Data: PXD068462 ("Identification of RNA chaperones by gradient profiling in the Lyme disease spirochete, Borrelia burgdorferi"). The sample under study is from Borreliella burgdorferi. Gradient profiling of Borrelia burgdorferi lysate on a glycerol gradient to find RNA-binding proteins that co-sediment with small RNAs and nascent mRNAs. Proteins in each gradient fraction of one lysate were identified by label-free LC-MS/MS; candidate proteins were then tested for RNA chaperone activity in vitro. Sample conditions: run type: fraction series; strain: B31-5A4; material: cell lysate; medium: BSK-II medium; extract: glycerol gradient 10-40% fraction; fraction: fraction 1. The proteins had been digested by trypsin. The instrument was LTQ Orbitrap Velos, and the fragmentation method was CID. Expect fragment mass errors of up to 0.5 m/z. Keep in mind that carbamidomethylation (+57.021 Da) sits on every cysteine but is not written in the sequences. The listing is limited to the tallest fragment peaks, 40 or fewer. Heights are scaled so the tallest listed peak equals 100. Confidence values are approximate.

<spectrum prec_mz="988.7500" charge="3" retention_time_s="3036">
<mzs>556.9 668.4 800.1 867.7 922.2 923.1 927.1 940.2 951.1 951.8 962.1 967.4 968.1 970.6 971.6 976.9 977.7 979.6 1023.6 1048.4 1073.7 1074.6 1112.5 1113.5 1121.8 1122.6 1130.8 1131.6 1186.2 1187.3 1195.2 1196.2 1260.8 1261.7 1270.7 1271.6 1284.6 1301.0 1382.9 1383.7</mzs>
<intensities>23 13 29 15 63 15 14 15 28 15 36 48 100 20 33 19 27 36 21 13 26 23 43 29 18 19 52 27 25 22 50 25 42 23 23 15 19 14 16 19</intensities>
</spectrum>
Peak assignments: y5 668.4, y9 1112.5, y9^2 556.9, y11 1284.6, y12 1383.7, y14^2 800.1, y17^2 979.6, y19^2 1073.7, y20^2 1130.8, y21^2 1195.2, y22^2 1260.8, y24^2 1382.9, b17^2 927.1, b23^2 1270.7, b25^3 940.2, y17-18^2 970.6, y21-18^2 1186.2, y16^2 or y24^3 922.2, y9+i 1113.5
Possible sequences:
1. ISDEMENTSDEDSKVTAPMTDKDMM(+15.99)K: 45%
2. ISDEMENTSDEDSKVTAPMTDKDM(+15.99)MK: 45%
3. ISDEMENTSDEDSKVTAPM(+15.99)TDKDMMK: 10%
The peaks do not settle the modification site.
Neutral mass: 2963.228 Da